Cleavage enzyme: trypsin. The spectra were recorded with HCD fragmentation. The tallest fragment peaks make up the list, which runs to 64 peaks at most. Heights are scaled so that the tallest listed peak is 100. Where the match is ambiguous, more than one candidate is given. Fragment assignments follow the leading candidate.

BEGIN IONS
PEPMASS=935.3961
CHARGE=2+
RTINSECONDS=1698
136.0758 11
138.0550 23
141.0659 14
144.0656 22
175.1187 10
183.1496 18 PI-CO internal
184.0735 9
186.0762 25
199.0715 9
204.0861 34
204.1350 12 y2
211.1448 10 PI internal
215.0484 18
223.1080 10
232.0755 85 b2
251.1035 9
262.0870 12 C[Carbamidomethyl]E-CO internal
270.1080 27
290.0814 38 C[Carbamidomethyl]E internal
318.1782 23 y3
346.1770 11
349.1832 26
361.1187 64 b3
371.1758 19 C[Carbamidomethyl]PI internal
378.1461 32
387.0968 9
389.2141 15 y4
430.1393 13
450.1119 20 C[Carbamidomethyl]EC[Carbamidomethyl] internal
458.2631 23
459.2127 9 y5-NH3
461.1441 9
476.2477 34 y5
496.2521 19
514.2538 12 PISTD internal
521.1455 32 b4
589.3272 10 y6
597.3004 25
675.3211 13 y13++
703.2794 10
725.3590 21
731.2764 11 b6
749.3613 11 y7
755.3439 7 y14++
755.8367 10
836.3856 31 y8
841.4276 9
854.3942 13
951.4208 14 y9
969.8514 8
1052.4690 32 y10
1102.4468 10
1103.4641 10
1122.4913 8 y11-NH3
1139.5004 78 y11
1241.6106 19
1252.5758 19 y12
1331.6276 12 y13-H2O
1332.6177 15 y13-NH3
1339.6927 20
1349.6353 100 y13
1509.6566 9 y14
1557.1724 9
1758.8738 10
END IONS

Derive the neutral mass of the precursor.
(m/z − 1.00728) × 2 = 1868.778 Da.

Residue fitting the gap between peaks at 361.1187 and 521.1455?
The observed gap, 160.0268, agrees with the residue mass of cysteine (C) with carbamidomethylation, 160.0306.

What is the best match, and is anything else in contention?
AC[Carbamidomethyl]EC[Carbamidomethyl]PISTDSC[Carbamidomethyl]LSANGK
Estimated probability: 99%

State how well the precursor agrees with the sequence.
Theoretical m/z = 935.3924, thus error = +3.9 ppm.

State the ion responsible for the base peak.
m/z 1349.6353 = y13; the last 13 residues (PISTDSCLSANGK), charge 1+.